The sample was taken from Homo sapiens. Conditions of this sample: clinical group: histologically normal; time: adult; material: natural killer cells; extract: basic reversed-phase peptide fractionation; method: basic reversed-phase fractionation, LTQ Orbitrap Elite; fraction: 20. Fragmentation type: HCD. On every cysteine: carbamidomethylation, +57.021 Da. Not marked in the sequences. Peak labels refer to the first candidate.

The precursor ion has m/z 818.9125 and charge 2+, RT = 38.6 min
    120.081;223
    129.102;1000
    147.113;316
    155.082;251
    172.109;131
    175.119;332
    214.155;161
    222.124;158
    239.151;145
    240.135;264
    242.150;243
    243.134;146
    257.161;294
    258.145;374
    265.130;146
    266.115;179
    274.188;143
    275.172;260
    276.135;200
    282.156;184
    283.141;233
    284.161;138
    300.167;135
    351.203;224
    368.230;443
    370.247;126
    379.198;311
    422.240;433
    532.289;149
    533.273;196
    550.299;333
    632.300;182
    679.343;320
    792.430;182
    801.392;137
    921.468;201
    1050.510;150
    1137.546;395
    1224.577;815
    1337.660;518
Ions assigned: y_1-H2O (129.102); y_10 (1224.577); y_11 (1337.660); y_3 (422.240); y_9 (1137.546); y_2-NH3 (258.145); y_4 (550.299); y_5 (679.343); y_1 (147.113); y_2-H2O (257.161); y_2 (275.172); internal-QL (242.150); b_2-NH3 (283.141); F immonium (120.081); y_7 (921.468); internal-QF (276.135); y_4-NH3 (533.273); b_2-H2O (282.156); y_6 (792.430); internal-QL-CO (214.155); y_8 (1050.510); y_4-H2O (532.289); internal-EL (243.134); b_2 (300.167); b_1 (172.109)
Proposed peptide: [Carbamyl]-KQLSSEELEQFQK
Estimated probability: 0.99
Other candidates: none found
Molecular formula: C70H113N19O26; Error: +0.0 ppm; Share of listed intensity explained: 70%; From protein: Isoleucine--tRNA ligase, cytoplasmic (IARS1, P41252); Protein positions: 917-929; Protein's organism: Homo sapiens; Observed mass: 1635.810 Da; Order not fixed by the main ion series: none